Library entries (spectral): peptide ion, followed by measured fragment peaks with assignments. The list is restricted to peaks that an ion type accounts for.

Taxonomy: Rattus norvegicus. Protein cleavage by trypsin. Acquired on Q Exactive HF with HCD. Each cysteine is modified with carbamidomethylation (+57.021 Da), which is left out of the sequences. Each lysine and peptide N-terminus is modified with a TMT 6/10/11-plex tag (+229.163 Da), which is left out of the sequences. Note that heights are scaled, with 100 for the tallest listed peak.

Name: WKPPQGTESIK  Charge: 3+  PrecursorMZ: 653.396
101.072(26%) (Imm-Q), 230.170(100%) (whole tag), 376.276(81%) (y(1)), 387.258(26%) (b(2)²⁺), 416.252(12%) (b(1)),
548.342(22%) (b(5)²⁺), 576.401(15%) (y(3)), 593.338(14%) (y(9)²⁺), 627.381(26%) (b(7)²⁺), 647.395(16%) (parent-H2O³⁺),
647.726(21%) (parent-NH3³⁺), 773.514(13%) (b(2)), 863.499(16%) (y(6)), 1185.669(24%) (y(9))
Confidence in the match: very strong

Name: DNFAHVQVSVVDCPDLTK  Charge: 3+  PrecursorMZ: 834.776
110.072(34%) (Imm-H), 120.081(5%) (Imm-F), 133.044(5%) (Imm-C(cam)), 213.087(6%) (int(PD)), 228.135(11%) (int(VQ)),
230.170(21%) (whole tag), 345.199(10%) (b(1)), 376.276(33%) (y(1)), 401.747(9%) (y(5)²⁺), 407.706(76%) (b(5)²⁺),
457.241(41%) (b(6)²⁺), 477.324(28%) (y(2)), 481.763(8%) (y(6)²⁺), 521.270(100%) (b(7)²⁺), 570.804(57%) (b(8)²⁺),
590.408(39%) (y(3)), 605.315(76%) (b(9)-H2O²⁺), 614.321(42%) (b(9)²⁺), 654.849(47%) (b(10)-H2O²⁺), 663.853(9%) (b(10)²⁺),
677.347(42%) (b(4)), 705.437(13%) (y(4)), 713.391(12%) (b(11)²⁺), 770.901(22%) (b(12)²⁺), 786.408(6%) (a(5)),
802.491(89%) (y(5)), 814.406(34%) (b(5)), 836.440(4%) (y(13)-NH3²⁺), 850.925(5%) (b(13)²⁺), 913.476(24%) (b(6)),
962.519(36%) (y(6)), 1041.533(7%) (b(7)), 1077.547(51%) (y(7)), 1140.607(6%) (b(8)), 1176.616(39%) (y(8)),
1275.679(9%) (y(9)), 1362.714(20%) (y(10)), 1461.783(8%) (y(11))
Confidence in the match: very strong

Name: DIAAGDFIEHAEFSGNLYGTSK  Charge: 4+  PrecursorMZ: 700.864
102.056(17%) (Imm-E), 110.072(55%) (Imm-H), 120.081(36%) (Imm-F), 136.076(100%) (Imm-Y), 230.171(59%) (whole tag),
302.187(19%) (y(4)-H2O²⁺), 376.276(96%) (y(1)), 463.309(60%) (y(2)), 529.315(13%) (b(3)), 564.360(23%) (y(3)),
603.367(38%) (y(4)-H2O), 621.380(91%) (y(4)), 639.363(40%) (b(5)-H2O), 649.835(15%) (b(10)²⁺), 685.351(21%) (b(11)²⁺),
716.373(32%) (y(11)²⁺), 749.875(46%) (b(12)²⁺), 766.435(33%) (y(5)-H2O), 772.406(23%) (b(6)), 784.442(29%) (y(5)),
823.403(23%) (b(13)²⁺), 886.426(15%) (b(15)-H2O²⁺), 895.427(18%) (b(15)²⁺), 952.459(69%) (b(16)²⁺), 1008.993(22%) (b(17)²⁺),
1161.603(19%) (b(9))
Confidence in the match: very strong